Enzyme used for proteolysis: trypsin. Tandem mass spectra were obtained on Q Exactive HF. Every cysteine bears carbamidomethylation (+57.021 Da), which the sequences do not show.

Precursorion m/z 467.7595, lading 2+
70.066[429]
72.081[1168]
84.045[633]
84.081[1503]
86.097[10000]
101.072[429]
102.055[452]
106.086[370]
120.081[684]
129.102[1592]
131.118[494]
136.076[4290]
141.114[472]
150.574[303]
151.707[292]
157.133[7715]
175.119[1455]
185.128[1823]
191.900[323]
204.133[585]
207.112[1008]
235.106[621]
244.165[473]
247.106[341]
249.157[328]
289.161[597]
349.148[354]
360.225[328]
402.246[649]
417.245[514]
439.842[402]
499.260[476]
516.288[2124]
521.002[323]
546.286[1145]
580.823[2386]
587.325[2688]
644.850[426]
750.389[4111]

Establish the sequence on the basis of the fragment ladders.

Precursor (2+) at m/z 467.7595: neutral mass 933.504 Da.

y ladder as read from the C-terminus, with water plus a proton (19.018) as the base:
y1 175.119: +156.101 = R
y2 289.161: +114.042 = N
y3 402.246: +113.085 = L/I
y4 516.288: +114.042 = N
y5 587.325: +71.037 = A
y6 750.389: +163.064 = Y
What is left from the last y ion to MH+: 184.12 = a gap that could be A + L/I

Sequence with mass gaps: <184.12>YANLNR. Read L as L or I.

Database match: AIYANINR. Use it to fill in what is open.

Gap 184.12 -> AI (184.121)
Peptide mass: 933.503 Da (calculated).

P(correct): 99%
Identified fragments:
imm. L/I 86.097
a2 157.133
imm. Y 136.076
y6 750.389
y5 587.325
y4 516.288
b2 185.128
y1 175.119
int(YA-CO) 207.112
y3 402.246
int(YA) 235.106
y2 289.161
y4-NH3 499.260
int(YAN) 349.148